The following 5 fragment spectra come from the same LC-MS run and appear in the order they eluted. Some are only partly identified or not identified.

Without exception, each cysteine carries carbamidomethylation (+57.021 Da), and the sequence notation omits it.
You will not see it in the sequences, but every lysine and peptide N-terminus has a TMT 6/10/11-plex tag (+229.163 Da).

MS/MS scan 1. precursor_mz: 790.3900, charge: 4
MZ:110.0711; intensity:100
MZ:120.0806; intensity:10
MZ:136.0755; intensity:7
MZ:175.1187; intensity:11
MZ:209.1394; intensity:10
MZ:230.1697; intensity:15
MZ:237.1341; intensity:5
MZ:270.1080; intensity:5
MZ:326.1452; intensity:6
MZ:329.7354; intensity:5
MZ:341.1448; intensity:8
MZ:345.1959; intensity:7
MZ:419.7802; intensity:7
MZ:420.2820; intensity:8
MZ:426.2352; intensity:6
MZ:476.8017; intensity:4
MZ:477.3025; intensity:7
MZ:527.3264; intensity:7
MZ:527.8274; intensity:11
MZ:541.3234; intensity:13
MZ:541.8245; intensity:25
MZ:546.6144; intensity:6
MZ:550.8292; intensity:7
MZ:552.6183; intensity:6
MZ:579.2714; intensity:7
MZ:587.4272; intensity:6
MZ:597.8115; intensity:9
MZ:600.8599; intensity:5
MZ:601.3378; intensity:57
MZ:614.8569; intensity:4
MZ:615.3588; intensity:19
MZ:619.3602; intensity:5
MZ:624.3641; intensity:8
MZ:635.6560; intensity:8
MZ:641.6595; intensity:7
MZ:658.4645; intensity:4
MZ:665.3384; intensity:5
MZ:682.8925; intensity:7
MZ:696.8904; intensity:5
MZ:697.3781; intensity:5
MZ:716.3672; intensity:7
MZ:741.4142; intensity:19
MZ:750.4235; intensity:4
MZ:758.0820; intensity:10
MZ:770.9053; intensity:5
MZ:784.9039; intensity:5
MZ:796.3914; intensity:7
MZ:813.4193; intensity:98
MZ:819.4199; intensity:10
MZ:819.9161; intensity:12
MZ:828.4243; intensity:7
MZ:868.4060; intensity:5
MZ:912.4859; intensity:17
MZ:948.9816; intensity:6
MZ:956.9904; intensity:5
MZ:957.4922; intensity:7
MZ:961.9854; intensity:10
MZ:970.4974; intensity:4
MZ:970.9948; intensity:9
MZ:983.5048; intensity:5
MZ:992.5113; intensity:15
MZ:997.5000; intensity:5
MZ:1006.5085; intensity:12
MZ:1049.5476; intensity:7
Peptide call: DAGRPGERGS[Phospho]GGLFSPSTAHVPDGALGQR - leaning; or DAGRPGERGSGGLFS[Phospho]PSTAHVPDGALGQR - doubtful
Taxon: Homo sapiens
Labelled peaks under the best match:
MZ:110.0711; intensity:100; annotation:immonium H
MZ:120.0806; intensity:10; annotation:immonium F
MZ:136.0755; intensity:7; annotation:unknown
MZ:175.1187; intensity:11; annotation:y1
MZ:209.1394; intensity:10; annotation:int. HV-CO
MZ:230.1697; intensity:15; annotation:tag ion
MZ:237.1341; intensity:5; annotation:int. HV
MZ:270.1080; intensity:5; annotation:int. PDG
MZ:326.1452; intensity:6; annotation:unknown
MZ:329.7354; intensity:5; annotation:unknown
MZ:341.1448; intensity:8; annotation:int. PDGA
MZ:345.1959; intensity:7; annotation:b1
MZ:419.7802; intensity:7; annotation:unknown
MZ:420.2820; intensity:8; annotation:unknown
MZ:426.2352; intensity:6; annotation:unknown
MZ:476.8017; intensity:4; annotation:unknown
MZ:477.3025; intensity:7; annotation:unknown
MZ:527.3264; intensity:7; annotation:unknown
MZ:527.8274; intensity:11; annotation:unknown
MZ:541.3234; intensity:13; annotation:unknown
MZ:541.8245; intensity:25; annotation:unknown
MZ:546.6144; intensity:6; annotation:unknown
MZ:550.8292; intensity:7; annotation:unknown
MZ:552.6183; intensity:6; annotation:unknown
MZ:579.2714; intensity:7; annotation:unknown
MZ:587.4272; intensity:6; annotation:unknown
MZ:597.8115; intensity:9; annotation:b10-H3PO4^2+
MZ:600.8599; intensity:5; annotation:unknown
MZ:601.3378; intensity:57; annotation:y6
MZ:614.8569; intensity:4; annotation:unknown
MZ:615.3588; intensity:19; annotation:unknown
MZ:619.3602; intensity:5; annotation:unknown
MZ:624.3641; intensity:8; annotation:unknown
MZ:635.6560; intensity:8; annotation:unknown
MZ:641.6595; intensity:7; annotation:unknown
MZ:658.4645; intensity:4; annotation:unknown
MZ:665.3384; intensity:5; annotation:unknown
MZ:682.8925; intensity:7; annotation:unknown
MZ:696.8904; intensity:5; annotation:unknown
MZ:697.3781; intensity:5; annotation:unknown
MZ:716.3672; intensity:7; annotation:y7
MZ:741.4142; intensity:19; annotation:unknown
MZ:750.4235; intensity:4; annotation:unknown
MZ:758.0820; intensity:10; annotation:unknown
MZ:770.9053; intensity:5; annotation:unknown
MZ:784.9039; intensity:5; annotation:b14-H3PO4^2+
MZ:796.3914; intensity:7; annotation:y8-NH3
MZ:813.4193; intensity:98; annotation:y8
MZ:819.4199; intensity:10; annotation:unknown
MZ:819.9161; intensity:12; annotation:unknown
MZ:828.4243; intensity:7; annotation:b15-H3PO4^2+
MZ:868.4060; intensity:5; annotation:b15-H2O^2+
MZ:912.4859; intensity:17; annotation:unknown
MZ:948.9816; intensity:6; annotation:unknown
MZ:956.9904; intensity:5; annotation:unknown
MZ:957.4922; intensity:7; annotation:unknown
MZ:961.9854; intensity:10; annotation:unknown
MZ:970.4974; intensity:4; annotation:unknown
MZ:970.9948; intensity:9; annotation:b18-H3PO4^2+
MZ:983.5048; intensity:5; annotation:unknown
MZ:992.5113; intensity:15; annotation:unknown
MZ:997.5000; intensity:5; annotation:unknown
MZ:1006.5085; intensity:12; annotation:b19-H3PO4^2+
MZ:1049.5476; intensity:7; annotation:y10

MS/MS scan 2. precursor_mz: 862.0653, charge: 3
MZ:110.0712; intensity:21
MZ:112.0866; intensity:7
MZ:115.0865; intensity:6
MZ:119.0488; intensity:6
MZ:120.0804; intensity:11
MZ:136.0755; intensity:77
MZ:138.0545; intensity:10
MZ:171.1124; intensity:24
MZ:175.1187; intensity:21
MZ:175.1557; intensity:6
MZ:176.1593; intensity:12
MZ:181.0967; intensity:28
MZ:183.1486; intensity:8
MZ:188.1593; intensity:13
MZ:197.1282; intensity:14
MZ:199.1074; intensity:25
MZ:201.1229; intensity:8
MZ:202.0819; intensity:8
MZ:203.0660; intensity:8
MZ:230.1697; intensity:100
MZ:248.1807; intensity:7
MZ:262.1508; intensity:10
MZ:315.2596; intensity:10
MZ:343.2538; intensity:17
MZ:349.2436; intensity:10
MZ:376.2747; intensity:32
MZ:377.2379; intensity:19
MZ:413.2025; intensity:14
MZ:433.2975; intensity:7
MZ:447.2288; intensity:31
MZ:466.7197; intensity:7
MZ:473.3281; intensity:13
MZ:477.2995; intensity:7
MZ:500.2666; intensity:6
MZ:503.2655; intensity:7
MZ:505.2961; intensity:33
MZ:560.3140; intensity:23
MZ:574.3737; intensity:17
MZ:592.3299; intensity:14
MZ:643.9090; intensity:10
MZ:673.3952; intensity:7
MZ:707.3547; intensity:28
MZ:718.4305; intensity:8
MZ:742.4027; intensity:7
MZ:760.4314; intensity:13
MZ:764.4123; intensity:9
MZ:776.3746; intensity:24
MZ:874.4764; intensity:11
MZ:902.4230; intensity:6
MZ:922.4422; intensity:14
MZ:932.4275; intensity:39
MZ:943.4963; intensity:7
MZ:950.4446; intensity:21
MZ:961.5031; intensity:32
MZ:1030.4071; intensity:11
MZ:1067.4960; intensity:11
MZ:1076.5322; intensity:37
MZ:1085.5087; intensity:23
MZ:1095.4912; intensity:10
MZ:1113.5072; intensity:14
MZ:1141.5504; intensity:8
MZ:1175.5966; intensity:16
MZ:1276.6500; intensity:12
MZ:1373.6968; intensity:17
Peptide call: FQSDS[Phospho]SSYPTVDSNSLLGQSR - leaning; or FQSDSSS[Phospho]YPTVDSNSLLGQSR - doubtful; or FQSDSS[Phospho]SYPTVDSNSLLGQSR - doubtful
Taxon: Homo sapiens
Labelled peaks under the best match:
MZ:110.0712; intensity:21; annotation:unknown
MZ:112.0866; intensity:7; annotation:immonium R-NH3
MZ:115.0865; intensity:6; annotation:unknown
MZ:119.0488; intensity:6; annotation:unknown
MZ:120.0804; intensity:11; annotation:immonium F
MZ:136.0755; intensity:77; annotation:immonium Y
MZ:138.0545; intensity:10; annotation:unknown
MZ:171.1124; intensity:24; annotation:int. LG
MZ:175.1187; intensity:21; annotation:y1
MZ:175.1557; intensity:6; annotation:unknown
MZ:176.1593; intensity:12; annotation:unknown
MZ:181.0967; intensity:28; annotation:int. PT-H2O
MZ:183.1486; intensity:8; annotation:unknown
MZ:188.1593; intensity:13; annotation:unknown
MZ:197.1282; intensity:14; annotation:unknown
MZ:199.1074; intensity:25; annotation:int. PT
MZ:201.1229; intensity:8; annotation:int. TV
MZ:202.0819; intensity:8; annotation:int. SN
MZ:203.0660; intensity:8; annotation:int. SD
MZ:230.1697; intensity:100; annotation:tag ion
MZ:248.1807; intensity:7; annotation:unknown
MZ:262.1508; intensity:10; annotation:y2
MZ:315.2596; intensity:10; annotation:unknown
MZ:343.2538; intensity:17; annotation:unknown
MZ:349.2436; intensity:10; annotation:a1
MZ:376.2747; intensity:32; annotation:unknown
MZ:377.2379; intensity:19; annotation:b1
MZ:413.2025; intensity:14; annotation:int. PTVD
MZ:433.2975; intensity:7; annotation:unknown
MZ:447.2288; intensity:31; annotation:y4
MZ:466.7197; intensity:7; annotation:unknown
MZ:473.3281; intensity:13; annotation:unknown
MZ:477.2995; intensity:7; annotation:a2
MZ:500.2666; intensity:6; annotation:unknown
MZ:503.2655; intensity:7; annotation:unknown
MZ:505.2961; intensity:33; annotation:b2
MZ:560.3140; intensity:23; annotation:y5
MZ:574.3737; intensity:17; annotation:unknown
MZ:592.3299; intensity:14; annotation:b3
MZ:643.9090; intensity:10; annotation:unknown
MZ:673.3952; intensity:7; annotation:y6
MZ:707.3547; intensity:28; annotation:b4
MZ:718.4305; intensity:8; annotation:unknown
MZ:742.4027; intensity:7; annotation:unknown
MZ:760.4314; intensity:13; annotation:y7
MZ:764.4123; intensity:9; annotation:unknown
MZ:776.3746; intensity:24; annotation:b5-H3PO4
MZ:874.4764; intensity:11; annotation:y8
MZ:902.4230; intensity:6; annotation:unknown
MZ:922.4422; intensity:14; annotation:unknown
MZ:932.4275; intensity:39; annotation:unknown
MZ:943.4963; intensity:7; annotation:y9-H2O
MZ:950.4446; intensity:21; annotation:b7-H3PO4
MZ:961.5031; intensity:32; annotation:y9
MZ:1030.4071; intensity:11; annotation:b7-H2O
MZ:1067.4960; intensity:11; annotation:unknown
MZ:1076.5322; intensity:37; annotation:y10
MZ:1085.5087; intensity:23; annotation:unknown
MZ:1095.4912; intensity:10; annotation:unknown
MZ:1113.5072; intensity:14; annotation:b8-H3PO4
MZ:1141.5504; intensity:8; annotation:unknown
MZ:1175.5966; intensity:16; annotation:y11
MZ:1276.6500; intensity:12; annotation:y12
MZ:1373.6968; intensity:17; annotation:y13

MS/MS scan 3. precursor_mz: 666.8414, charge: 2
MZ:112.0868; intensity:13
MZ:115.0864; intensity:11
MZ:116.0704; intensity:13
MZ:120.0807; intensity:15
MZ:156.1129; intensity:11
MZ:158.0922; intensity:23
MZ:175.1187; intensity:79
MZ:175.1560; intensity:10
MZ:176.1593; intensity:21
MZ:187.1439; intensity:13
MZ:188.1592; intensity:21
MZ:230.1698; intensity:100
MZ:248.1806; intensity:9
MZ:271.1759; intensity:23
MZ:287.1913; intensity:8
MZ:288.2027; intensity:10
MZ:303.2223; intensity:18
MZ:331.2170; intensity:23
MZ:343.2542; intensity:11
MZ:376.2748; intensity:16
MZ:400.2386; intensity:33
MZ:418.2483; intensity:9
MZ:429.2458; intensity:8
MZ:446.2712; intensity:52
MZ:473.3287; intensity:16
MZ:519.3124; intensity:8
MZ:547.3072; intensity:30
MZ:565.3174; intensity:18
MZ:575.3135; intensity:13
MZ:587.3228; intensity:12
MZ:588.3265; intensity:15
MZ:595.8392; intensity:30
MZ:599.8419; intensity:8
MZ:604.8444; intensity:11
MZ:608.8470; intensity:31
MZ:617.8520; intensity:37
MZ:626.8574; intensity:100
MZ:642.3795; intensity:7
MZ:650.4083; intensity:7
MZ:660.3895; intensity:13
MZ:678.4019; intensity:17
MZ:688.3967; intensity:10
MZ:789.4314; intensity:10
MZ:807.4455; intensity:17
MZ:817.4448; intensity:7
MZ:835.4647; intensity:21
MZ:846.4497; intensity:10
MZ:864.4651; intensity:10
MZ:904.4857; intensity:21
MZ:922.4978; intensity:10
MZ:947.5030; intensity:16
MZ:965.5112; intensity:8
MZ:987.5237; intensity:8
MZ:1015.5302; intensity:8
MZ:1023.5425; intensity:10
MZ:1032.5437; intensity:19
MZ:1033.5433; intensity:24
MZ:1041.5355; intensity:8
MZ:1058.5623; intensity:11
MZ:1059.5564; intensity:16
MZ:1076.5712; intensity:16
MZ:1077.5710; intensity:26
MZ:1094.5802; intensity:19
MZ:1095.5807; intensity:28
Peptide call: TS[Phospho]FLEGTLR - fairly confident
Chemical formula: C53[13C]4H95N13[15N]O20P | Taxon: Homo sapiens | Stretches of unproven order: G6-T7
Labelled peaks:
MZ:112.0868; intensity:13; annotation:immonium R-NH3
MZ:115.0864; intensity:11; annotation:unknown
MZ:116.0704; intensity:13; annotation:unknown
MZ:120.0807; intensity:15; annotation:immonium F
MZ:156.1129; intensity:11; annotation:unknown
MZ:158.0922; intensity:23; annotation:y1-NH3
MZ:175.1187; intensity:79; annotation:y1
MZ:175.1560; intensity:10; annotation:unknown
MZ:176.1593; intensity:21; annotation:unknown
MZ:187.1439; intensity:13; annotation:unknown
MZ:188.1592; intensity:21; annotation:unknown
MZ:230.1698; intensity:100; annotation:tag ion
MZ:248.1806; intensity:9; annotation:unknown
MZ:271.1759; intensity:23; annotation:y2-NH3
MZ:287.1913; intensity:8; annotation:unknown
MZ:288.2027; intensity:10; annotation:y2
MZ:303.2223; intensity:18; annotation:a1
MZ:331.2170; intensity:23; annotation:b1
MZ:343.2542; intensity:11; annotation:unknown
MZ:376.2748; intensity:16; annotation:unknown
MZ:400.2386; intensity:33; annotation:b2-H3PO4
MZ:418.2483; intensity:9; annotation:unknown
MZ:429.2458; intensity:8; annotation:y4-NH3
MZ:446.2712; intensity:52; annotation:y4
MZ:473.3287; intensity:16; annotation:unknown
MZ:519.3124; intensity:8; annotation:unknown
MZ:547.3072; intensity:30; annotation:b3-H3PO4
MZ:565.3174; intensity:18; annotation:unknown
MZ:575.3135; intensity:13; annotation:y5
MZ:587.3228; intensity:12; annotation:unknown
MZ:588.3265; intensity:15; annotation:unknown
MZ:595.8392; intensity:30; annotation:unknown
MZ:599.8419; intensity:8; annotation:unknown
MZ:604.8444; intensity:11; annotation:unknown
MZ:608.8470; intensity:31; annotation:unknown
MZ:617.8520; intensity:37; annotation:p-H3PO4^2+
MZ:626.8574; intensity:100; annotation:unknown
MZ:642.3795; intensity:7; annotation:unknown
MZ:650.4083; intensity:7; annotation:unknown
MZ:660.3895; intensity:13; annotation:b4-H3PO4
MZ:678.4019; intensity:17; annotation:unknown
MZ:688.3967; intensity:10; annotation:y6
MZ:789.4314; intensity:10; annotation:b5-H3PO4
MZ:807.4455; intensity:17; annotation:unknown
MZ:817.4448; intensity:7; annotation:unknown
MZ:835.4647; intensity:21; annotation:y7
MZ:846.4497; intensity:10; annotation:b6-H3PO4
MZ:864.4651; intensity:10; annotation:unknown
MZ:904.4857; intensity:21; annotation:y8-H3PO4
MZ:922.4978; intensity:10; annotation:unknown
MZ:947.5030; intensity:16; annotation:b7-H3PO4
MZ:965.5112; intensity:8; annotation:unknown
MZ:987.5237; intensity:8; annotation:unknown
MZ:1015.5302; intensity:8; annotation:unknown
MZ:1023.5425; intensity:10; annotation:unknown
MZ:1032.5437; intensity:19; annotation:unknown
MZ:1033.5433; intensity:24; annotation:unknown
MZ:1041.5355; intensity:8; annotation:unknown
MZ:1058.5623; intensity:11; annotation:unknown
MZ:1059.5564; intensity:16; annotation:unknown
MZ:1076.5712; intensity:16; annotation:unknown
MZ:1077.5710; intensity:26; annotation:unknown
MZ:1094.5802; intensity:19; annotation:unknown
MZ:1095.5807; intensity:28; annotation:unknown

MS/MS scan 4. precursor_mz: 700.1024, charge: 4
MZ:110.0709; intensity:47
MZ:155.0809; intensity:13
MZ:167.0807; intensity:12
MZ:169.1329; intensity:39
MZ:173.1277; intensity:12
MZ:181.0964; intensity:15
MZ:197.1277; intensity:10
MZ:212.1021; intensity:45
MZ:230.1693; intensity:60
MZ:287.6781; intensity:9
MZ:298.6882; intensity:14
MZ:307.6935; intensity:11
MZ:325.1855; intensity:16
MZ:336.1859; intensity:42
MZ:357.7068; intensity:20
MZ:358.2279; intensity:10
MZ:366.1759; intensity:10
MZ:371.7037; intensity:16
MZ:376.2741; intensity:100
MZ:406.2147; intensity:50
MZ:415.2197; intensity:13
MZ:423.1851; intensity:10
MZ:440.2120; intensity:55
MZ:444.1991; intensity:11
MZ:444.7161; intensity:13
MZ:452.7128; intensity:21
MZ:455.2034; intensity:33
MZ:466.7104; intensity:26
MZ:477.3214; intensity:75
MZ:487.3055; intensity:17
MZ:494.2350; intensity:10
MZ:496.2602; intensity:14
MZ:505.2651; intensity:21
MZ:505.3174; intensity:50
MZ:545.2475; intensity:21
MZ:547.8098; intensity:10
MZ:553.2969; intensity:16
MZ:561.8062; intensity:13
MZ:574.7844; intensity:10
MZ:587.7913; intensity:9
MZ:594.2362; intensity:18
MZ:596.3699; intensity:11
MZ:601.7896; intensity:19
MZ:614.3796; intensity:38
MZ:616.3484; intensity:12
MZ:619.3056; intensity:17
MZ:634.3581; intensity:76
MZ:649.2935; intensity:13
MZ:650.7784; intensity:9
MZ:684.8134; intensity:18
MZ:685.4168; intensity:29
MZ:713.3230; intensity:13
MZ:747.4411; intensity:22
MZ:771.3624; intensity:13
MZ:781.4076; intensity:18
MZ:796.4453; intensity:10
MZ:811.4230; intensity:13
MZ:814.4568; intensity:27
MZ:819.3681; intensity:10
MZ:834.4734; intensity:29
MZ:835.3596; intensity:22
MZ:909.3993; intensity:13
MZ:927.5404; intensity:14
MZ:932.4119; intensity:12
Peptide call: SRES[Phospho]AS[Phospho]PTIPNLDLLEAHTK - leaning; or S[Phospho]RESAS[Phospho]PTIPNLDLLEAHTK - doubtful
Taxon: Homo sapiens
Labelled peaks under the best match:
MZ:110.0709; intensity:47; annotation:immonium H
MZ:155.0809; intensity:13; annotation:unknown
MZ:167.0807; intensity:12; annotation:unknown
MZ:169.1329; intensity:39; annotation:unknown
MZ:173.1277; intensity:12; annotation:unknown
MZ:181.0964; intensity:15; annotation:unknown
MZ:197.1277; intensity:10; annotation:unknown
MZ:212.1021; intensity:45; annotation:unknown
MZ:230.1693; intensity:60; annotation:tag ion
MZ:287.6781; intensity:9; annotation:unknown
MZ:298.6882; intensity:14; annotation:y3-H2O^2+
MZ:307.6935; intensity:11; annotation:y3^2+
MZ:325.1855; intensity:16; annotation:int. IPN
MZ:336.1859; intensity:42; annotation:b4-H3PO4^2+
MZ:357.7068; intensity:20; annotation:unknown
MZ:358.2279; intensity:10; annotation:unknown
MZ:366.1759; intensity:10; annotation:unknown
MZ:371.7037; intensity:16; annotation:b5-H3PO4^2+
MZ:376.2741; intensity:100; annotation:y1
MZ:406.2147; intensity:50; annotation:unknown
MZ:415.2197; intensity:13; annotation:unknown
MZ:423.1851; intensity:10; annotation:unknown
MZ:440.2120; intensity:55; annotation:int. PNLD
MZ:444.1991; intensity:11; annotation:unknown
MZ:444.7161; intensity:13; annotation:unknown
MZ:452.7128; intensity:21; annotation:unknown
MZ:455.2034; intensity:33; annotation:b6-H3PO4^2+
MZ:466.7104; intensity:26; annotation:unknown
MZ:477.3214; intensity:75; annotation:y2
MZ:487.3055; intensity:17; annotation:unknown
MZ:494.2350; intensity:10; annotation:unknown
MZ:496.2602; intensity:14; annotation:unknown
MZ:505.2651; intensity:21; annotation:unknown
MZ:505.3174; intensity:50; annotation:unknown
MZ:545.2475; intensity:21; annotation:unknown
MZ:547.8098; intensity:10; annotation:unknown
MZ:553.2969; intensity:16; annotation:int. PNLDL
MZ:561.8062; intensity:13; annotation:unknown
MZ:574.7844; intensity:10; annotation:unknown
MZ:587.7913; intensity:9; annotation:unknown
MZ:594.2362; intensity:18; annotation:b8-H2O^2+
MZ:596.3699; intensity:11; annotation:y3-H2O
MZ:601.7896; intensity:19; annotation:unknown
MZ:614.3796; intensity:38; annotation:y3
MZ:616.3484; intensity:12; annotation:unknown
MZ:619.3056; intensity:17; annotation:unknown
MZ:634.3581; intensity:76; annotation:unknown
MZ:649.2935; intensity:13; annotation:unknown
MZ:650.7784; intensity:9; annotation:b9-H2O^2+
MZ:684.8134; intensity:18; annotation:unknown
MZ:685.4168; intensity:29; annotation:y4
MZ:713.3230; intensity:13; annotation:unknown
MZ:747.4411; intensity:22; annotation:unknown
MZ:771.3624; intensity:13; annotation:unknown
MZ:781.4076; intensity:18; annotation:unknown
MZ:796.4453; intensity:10; annotation:y5-H2O
MZ:811.4230; intensity:13; annotation:unknown
MZ:814.4568; intensity:27; annotation:y5
MZ:819.3681; intensity:10; annotation:unknown
MZ:834.4734; intensity:29; annotation:unknown
MZ:835.3596; intensity:22; annotation:unknown
MZ:909.3993; intensity:13; annotation:b6-H3PO4
MZ:927.5404; intensity:14; annotation:y6
MZ:932.4119; intensity:12; annotation:unknown

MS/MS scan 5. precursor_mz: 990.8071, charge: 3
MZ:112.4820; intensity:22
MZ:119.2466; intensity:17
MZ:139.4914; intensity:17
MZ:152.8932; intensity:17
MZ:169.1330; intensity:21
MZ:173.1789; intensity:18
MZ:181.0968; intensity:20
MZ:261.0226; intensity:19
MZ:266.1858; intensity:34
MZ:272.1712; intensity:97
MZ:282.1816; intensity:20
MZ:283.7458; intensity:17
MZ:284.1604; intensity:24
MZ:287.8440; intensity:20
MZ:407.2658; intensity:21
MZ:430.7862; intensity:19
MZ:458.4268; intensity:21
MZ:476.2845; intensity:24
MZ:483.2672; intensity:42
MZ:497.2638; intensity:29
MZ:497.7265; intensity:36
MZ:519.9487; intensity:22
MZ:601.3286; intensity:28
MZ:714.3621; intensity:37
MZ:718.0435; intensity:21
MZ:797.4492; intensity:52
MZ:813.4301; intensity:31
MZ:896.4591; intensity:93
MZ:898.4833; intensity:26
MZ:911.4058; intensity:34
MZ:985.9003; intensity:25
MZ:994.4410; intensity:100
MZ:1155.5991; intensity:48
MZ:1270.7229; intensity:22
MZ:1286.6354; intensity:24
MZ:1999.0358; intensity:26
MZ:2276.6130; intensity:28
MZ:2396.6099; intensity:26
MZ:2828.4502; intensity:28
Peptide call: T[Phospho]NSAEVT[Phospho]PPVLSVMGEATPVSIEPR - tentative; or TNS[Phospho]AEVT[Phospho]PPVLSVMGEATPVSIEPR - tentative
Taxon: Homo sapiens
Labelled peaks under the best match:
MZ:112.4820; intensity:22; annotation:unknown
MZ:119.2466; intensity:17; annotation:unknown
MZ:139.4914; intensity:17; annotation:unknown
MZ:152.8932; intensity:17; annotation:unknown
MZ:169.1330; intensity:21; annotation:unknown
MZ:173.1789; intensity:18; annotation:unknown
MZ:181.0968; intensity:20; annotation:unknown
MZ:261.0226; intensity:19; annotation:unknown
MZ:266.1858; intensity:34; annotation:unknown
MZ:272.1712; intensity:97; annotation:y2
MZ:282.1816; intensity:20; annotation:unknown
MZ:283.7458; intensity:17; annotation:unknown
MZ:284.1604; intensity:24; annotation:int. PVS
MZ:287.8440; intensity:20; annotation:unknown
MZ:407.2658; intensity:21; annotation:int. PPVL
MZ:430.7862; intensity:19; annotation:unknown
MZ:458.4268; intensity:21; annotation:unknown
MZ:476.2845; intensity:24; annotation:unknown
MZ:483.2672; intensity:42; annotation:unknown
MZ:497.2638; intensity:29; annotation:unknown
MZ:497.7265; intensity:36; annotation:unknown
MZ:519.9487; intensity:22; annotation:unknown
MZ:601.3286; intensity:28; annotation:y5
MZ:714.3621; intensity:37; annotation:b5-H3PO4
MZ:718.0435; intensity:21; annotation:unknown
MZ:797.4492; intensity:52; annotation:y7
MZ:813.4301; intensity:31; annotation:b6-H3PO4
MZ:896.4591; intensity:93; annotation:unknown
MZ:898.4833; intensity:26; annotation:unknown
MZ:911.4058; intensity:34; annotation:b6
MZ:985.9003; intensity:25; annotation:unknown
MZ:994.4410; intensity:100; annotation:b7-H3PO4
MZ:1155.5991; intensity:48; annotation:y11
MZ:1270.7229; intensity:22; annotation:unknown
MZ:1286.6354; intensity:24; annotation:y12
MZ:1999.0358; intensity:26; annotation:unknown
MZ:2276.6130; intensity:28; annotation:unknown
MZ:2396.6099; intensity:26; annotation:unknown
MZ:2828.4502; intensity:28; annotation:unknown

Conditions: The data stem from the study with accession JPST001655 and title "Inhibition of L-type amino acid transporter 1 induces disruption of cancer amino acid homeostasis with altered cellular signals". The sample is from Homo sapiens. Phosphoproteomics of three human biliary tract cancer cell lines treated briefly with the LAT1 inhibitor JPH203 versus untreated controls. Cells were treated for 15 or 30 minutes to find immediate phosphorylation signaling changes. Sample details: material: biliary tract cancer cells; strain: KKU-213; time: 30 min; extract: Fe(III)-IMAC phosphopeptide enrichment. The peptides come from proteins digested with trypsin. Recorded on Q Exactive.